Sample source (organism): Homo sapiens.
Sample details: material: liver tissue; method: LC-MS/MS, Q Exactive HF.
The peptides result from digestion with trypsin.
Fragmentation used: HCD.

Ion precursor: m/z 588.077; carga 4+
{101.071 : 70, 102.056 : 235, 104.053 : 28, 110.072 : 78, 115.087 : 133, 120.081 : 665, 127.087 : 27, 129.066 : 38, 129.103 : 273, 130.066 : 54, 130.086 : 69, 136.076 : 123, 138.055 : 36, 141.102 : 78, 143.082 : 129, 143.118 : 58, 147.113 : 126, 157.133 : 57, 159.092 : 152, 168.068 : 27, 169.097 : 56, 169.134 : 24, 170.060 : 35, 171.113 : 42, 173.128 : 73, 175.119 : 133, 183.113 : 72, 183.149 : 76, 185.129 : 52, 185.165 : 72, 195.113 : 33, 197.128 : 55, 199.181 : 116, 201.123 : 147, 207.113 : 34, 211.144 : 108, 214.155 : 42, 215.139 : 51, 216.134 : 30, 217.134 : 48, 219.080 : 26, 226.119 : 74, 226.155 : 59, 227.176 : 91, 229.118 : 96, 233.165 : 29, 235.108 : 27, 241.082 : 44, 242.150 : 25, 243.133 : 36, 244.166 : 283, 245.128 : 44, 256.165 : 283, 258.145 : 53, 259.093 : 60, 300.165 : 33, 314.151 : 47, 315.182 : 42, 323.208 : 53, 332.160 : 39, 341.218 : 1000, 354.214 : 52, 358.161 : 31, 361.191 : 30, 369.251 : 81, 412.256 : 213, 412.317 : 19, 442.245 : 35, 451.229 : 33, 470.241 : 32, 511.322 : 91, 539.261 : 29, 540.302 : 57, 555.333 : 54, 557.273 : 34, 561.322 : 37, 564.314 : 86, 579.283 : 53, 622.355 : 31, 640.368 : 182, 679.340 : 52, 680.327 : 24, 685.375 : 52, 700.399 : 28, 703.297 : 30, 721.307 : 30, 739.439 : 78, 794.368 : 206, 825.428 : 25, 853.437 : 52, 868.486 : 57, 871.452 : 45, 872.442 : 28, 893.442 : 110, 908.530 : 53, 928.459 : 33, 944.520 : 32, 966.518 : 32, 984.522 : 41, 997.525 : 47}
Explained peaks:
  147.11 y1
  244.17 y2
  341.22 y3
  171.11 y3^2
  412.26 y4
  511.32 y5
  640.37 y6
  739.44 y7
  868.49 y8
  997.53 y9
  143.08 b2
  256.17 b3
  369.25 b4
  555.33 b5
  908.53 b9
  129.10 y1-18
  130.09 y1-17
  226.16 y2-18
  323.21 y3-18
  622.36 y6-18
  825.43 y16-17^2
  115.09 a2
  101.07 internal-GA-28
  129.07 internal-GA
  141.10 internal-AP-28
  157.13 internal-AI-28
  169.10 internal-AP
  173.13 internal-SI-28
  183.11 internal-SI-18
  185.13 internal-AI
  195.11 internal-PP
  199.18 internal-IL-28
  201.12 internal-SI
  207.11 internal-FS-28
  215.14 internal-IE-28
  217.13 internal-PF-28
  226.12 internal-PGA
  227.18 internal-IL
  229.12 internal-EV
  235.11 internal-FS
  241.08 internal-EE-18
  243.13 internal-IE
  245.13 internal-PF
  259.09 internal-EE
  314.15 internal-PFS-18
  315.18 internal-WK
  332.16 internal-PFS
  354.21 internal-KPGA
  358.16 internal-EEV
  470.24 internal-PGAPF
  557.27 internal-PGAPFS
  102.06 imm E
  120.08 imm F
  159.09 imm W
Top candidate: AAILWKPGAPFSIEEVEVAPPK
Match confidence: 99%
Formula: C112H173N25O30
Theoretical neutral mass: 2348.2780 Da
Intensity explained: 72%
Bonds covered: 14 of 21
From protein: Alcohol dehydrogenase 6 (ADH6, P28332)
Protein's organism: Homo sapiens
Precursor neutral mass: 2348.279 Da